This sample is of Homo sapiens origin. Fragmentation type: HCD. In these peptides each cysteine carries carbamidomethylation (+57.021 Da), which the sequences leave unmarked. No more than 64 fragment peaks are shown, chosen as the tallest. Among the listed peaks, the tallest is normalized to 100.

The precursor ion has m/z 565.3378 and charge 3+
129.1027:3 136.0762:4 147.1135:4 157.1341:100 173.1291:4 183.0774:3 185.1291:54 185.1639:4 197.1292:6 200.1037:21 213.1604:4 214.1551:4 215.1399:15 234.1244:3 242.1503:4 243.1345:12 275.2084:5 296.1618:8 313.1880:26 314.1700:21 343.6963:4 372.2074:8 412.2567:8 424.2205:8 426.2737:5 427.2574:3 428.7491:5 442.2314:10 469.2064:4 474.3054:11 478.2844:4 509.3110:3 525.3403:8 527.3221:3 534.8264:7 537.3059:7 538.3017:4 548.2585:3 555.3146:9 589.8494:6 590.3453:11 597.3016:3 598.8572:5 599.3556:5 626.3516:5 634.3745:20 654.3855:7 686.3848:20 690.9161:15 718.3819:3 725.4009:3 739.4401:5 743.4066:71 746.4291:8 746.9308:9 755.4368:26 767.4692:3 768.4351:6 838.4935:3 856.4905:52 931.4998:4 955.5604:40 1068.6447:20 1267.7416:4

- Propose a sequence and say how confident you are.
  ALEIAQIVLGPDAQKK - 99%

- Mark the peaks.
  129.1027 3 y1-H2O
136.0762 4 none
147.1135 4 y1
157.1341 100 a2
173.1291 4 none
183.0774 3 none
185.1291 54 b2
185.1639 4 internal IV-CO
197.1292 6 none
200.1037 21 internal AQ
213.1604 4 internal IV
214.1551 4 internal QI-CO
215.1399 15 internal LE-CO
234.1244 3 none
242.1503 4 internal QI
243.1345 12 internal LE
275.2084 5 y2
296.1618 8 b3-H2O
313.1880 26 internal IAQ
314.1700 21 b3
343.6963 4 y6++
372.2074 8 y7++
412.2567 8 internal AQIV
424.2205 8 none
426.2737 5 internal IAQI
427.2574 3 b4
428.7491 5 y8++
442.2314 10 internal EIAQ
469.2064 4 none
474.3054 11 y4
478.2844 4 y9++
509.3110 3 none
525.3403 8 none
527.3221 3 none
534.8264 7 y10++
537.3059 7 none
538.3017 4 none
548.2585 3 none
555.3146 9 none
589.8494 6 y11-H2O++
590.3453 11 y11-NH3++
597.3016 3 none
598.8572 5 y11++
599.3556 5 y11++ M+1
626.3516 5 b6
634.3745 20 y12++
654.3855 7 none
686.3848 20 y6
690.9161 15 y13++
718.3819 3 none
725.4009 3 y7-H2O
739.4401 5 b7
743.4066 71 y7
746.4291 8 y14-H2O++
746.9308 9 y14-NH3++
755.4368 26 y14++
767.4692 3 none
768.4351 6 none
838.4935 3 none
856.4905 52 y8
931.4998 4 none
955.5604 40 y9
1068.6447 20 y10
1267.7416 4 y12

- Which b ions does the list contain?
  b2, b3, b4, b6 and b7.

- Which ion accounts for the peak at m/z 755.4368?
  At m/z 755.4368 the ion is y14++, which denotes the last 14 residues (EIAQIVLGPDAQKK), charge 2+.

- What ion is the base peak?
  Ion: a2. m/z: 157.1341. Corresponds to the first 2 residues (AL), charge 1+, minus CO.